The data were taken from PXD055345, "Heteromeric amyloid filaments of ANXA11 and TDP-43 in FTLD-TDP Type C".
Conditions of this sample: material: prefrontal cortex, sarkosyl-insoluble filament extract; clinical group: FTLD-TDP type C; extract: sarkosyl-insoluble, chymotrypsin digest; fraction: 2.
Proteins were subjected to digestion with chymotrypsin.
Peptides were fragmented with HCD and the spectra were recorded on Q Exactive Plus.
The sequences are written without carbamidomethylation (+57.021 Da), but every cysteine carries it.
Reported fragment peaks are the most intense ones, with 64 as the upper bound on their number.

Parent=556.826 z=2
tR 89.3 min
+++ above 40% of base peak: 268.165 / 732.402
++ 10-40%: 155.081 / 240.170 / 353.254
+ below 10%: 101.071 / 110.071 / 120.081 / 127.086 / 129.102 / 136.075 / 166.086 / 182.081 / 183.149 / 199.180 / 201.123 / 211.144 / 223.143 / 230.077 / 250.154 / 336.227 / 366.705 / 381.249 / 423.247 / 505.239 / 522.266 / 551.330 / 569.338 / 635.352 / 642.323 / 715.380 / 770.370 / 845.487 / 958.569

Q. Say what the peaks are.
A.
m/z 182.081: y1 +Y
m/z 522.266: y4 +PSR
m/z 635.352: y5 +L
m/z 732.402: y6 +P
m/z 366.705: y6 2+
m/z 845.487: y7 +L
m/z 423.247: y7 2+
m/z 958.569: y8 +L
m/z 155.081: b2 +GP
m/z 268.165: b3 +L
m/z 381.249: b4 +L
m/z 505.239: y4-NH3
m/z 715.380: y6-NH3
m/z 250.154: b3-H2O
m/z 127.086: a2
m/z 240.170: a3
m/z 353.254: a4
m/z 183.149: int PL-CO
m/z 211.144: int PL
m/z 551.330: int PLPSR
m/z 136.075: imm Y

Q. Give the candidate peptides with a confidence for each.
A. {"GPLLPLPSRY": 0.99}